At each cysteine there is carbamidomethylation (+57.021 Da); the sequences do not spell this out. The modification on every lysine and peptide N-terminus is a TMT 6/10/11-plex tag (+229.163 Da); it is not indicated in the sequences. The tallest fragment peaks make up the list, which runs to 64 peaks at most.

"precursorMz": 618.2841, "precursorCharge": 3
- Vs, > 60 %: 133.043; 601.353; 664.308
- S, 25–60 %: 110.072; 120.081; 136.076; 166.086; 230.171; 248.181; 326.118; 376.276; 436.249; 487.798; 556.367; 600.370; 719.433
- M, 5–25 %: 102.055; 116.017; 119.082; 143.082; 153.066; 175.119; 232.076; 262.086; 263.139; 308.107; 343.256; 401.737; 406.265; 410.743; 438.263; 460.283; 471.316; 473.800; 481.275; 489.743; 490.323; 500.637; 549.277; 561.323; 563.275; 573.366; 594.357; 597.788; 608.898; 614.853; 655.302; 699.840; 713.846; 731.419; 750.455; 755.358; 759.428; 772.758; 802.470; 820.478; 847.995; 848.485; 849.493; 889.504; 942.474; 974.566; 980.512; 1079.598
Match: NHIHSCFSDVTCF
How sure: very high
Modified residues: only the fixed ones; Calculated monoisotopic mass: 1851.8235 Da; Error: +3.7 ppm; Share of listed intensity explained: 37%; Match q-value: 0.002; Termini: one end was not made by the enzyme; Order not fixed by the main ion series: N1-H2, S5-C6, S8-D9
Peak assignments:
b9++: 664.308
immonium C(cam): 133.043
intact tag: 230.171
immonium F: 120.081
immonium H: 110.072
y2: 326.118
y1: 166.086
b11-H2O++: 755.358
b3: 594.357
b4: 731.419
b9-H2O++: 655.302
b2: 481.275
y2-H2O: 308.107
b6++: 489.743
b10++: 713.846
b7++: 563.275
b8-H2O++: 597.788

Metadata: This sample is of Rattus norvegicus origin. Sample conditions: material: adenohypophysis; multiplexed conditions: negative control and GnRH (gonadorelin) treated. Cleaved with trypsin. Spectra were recorded on Q Exactive HF using HCD fragmentation.